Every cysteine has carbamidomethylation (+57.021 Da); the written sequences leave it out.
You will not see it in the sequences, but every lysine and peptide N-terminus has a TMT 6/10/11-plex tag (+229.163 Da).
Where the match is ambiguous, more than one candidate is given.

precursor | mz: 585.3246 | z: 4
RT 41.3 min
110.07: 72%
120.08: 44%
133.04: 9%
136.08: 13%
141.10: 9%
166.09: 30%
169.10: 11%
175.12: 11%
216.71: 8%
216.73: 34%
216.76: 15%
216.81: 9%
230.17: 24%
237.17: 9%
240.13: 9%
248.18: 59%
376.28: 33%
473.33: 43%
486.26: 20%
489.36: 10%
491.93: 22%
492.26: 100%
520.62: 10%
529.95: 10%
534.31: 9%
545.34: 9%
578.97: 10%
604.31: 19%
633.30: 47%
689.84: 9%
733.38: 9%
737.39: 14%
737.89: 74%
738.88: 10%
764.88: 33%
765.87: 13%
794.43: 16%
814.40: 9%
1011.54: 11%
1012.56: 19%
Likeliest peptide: KFAFDACNDVPAAPK [about even]; alternatively SDTARLTSVVTARPFGTSSR [less likely]
The evidence is split between these peptides.
Measured neutral mass: 2337.269 Da
Interpreted peaks, taking the likeliest candidate: [(120.08, "immonium F"), (133.04, "immonium C(cam)"), (230.17, "tag ion"), (237.17, "y2++"), (376.28, "y1"), (473.33, "y2"), (534.31, "b5++")]

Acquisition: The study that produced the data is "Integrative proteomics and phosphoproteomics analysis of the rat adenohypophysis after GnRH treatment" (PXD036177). Sample: Rattus norvegicus. The sample: material: adenohypophysis; multiplexed conditions: negative control and GnRH (gonadorelin) treated. The peptides come from proteins digested with trypsin. The instrument was Q Exactive HF, and the fragmentation method was HCD.